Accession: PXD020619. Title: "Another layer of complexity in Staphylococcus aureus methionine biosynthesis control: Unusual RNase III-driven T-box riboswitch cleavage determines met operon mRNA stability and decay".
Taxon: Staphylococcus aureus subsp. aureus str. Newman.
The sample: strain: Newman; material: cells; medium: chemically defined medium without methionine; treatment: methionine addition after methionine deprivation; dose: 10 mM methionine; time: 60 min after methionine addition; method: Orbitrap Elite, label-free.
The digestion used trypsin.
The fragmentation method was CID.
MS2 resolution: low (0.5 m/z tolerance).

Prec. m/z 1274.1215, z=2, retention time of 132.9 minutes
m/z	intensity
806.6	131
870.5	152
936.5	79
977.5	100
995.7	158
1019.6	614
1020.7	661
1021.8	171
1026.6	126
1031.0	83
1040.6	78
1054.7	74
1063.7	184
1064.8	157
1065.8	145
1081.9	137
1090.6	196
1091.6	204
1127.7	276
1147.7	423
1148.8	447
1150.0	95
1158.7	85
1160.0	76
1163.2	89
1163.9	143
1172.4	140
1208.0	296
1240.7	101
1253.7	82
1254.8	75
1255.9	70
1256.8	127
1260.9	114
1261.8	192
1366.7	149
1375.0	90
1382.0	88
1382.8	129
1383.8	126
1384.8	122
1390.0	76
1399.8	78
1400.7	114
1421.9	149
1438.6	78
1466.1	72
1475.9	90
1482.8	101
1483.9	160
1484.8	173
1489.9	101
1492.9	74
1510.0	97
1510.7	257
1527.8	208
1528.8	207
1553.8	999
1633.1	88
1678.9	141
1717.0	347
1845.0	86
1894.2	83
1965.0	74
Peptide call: TQYSFSDDQTLLGAPSGFEITIR with an M+1 precursor
Reliability: 30%
Peak labels:
1019.6 → y_9
1054.7 → b_9-H2O
1090.6 → y_10
1147.7 → y_11
1260.9 → y_12
1382.8 → b_12-NH3
1383.8 → b_12-NH3 13C
1399.8 → b_12
1438.6 → b_13-H2O
1510.7 → b_14-NH3
1527.8 → b_14
1528.8 → b_14 13C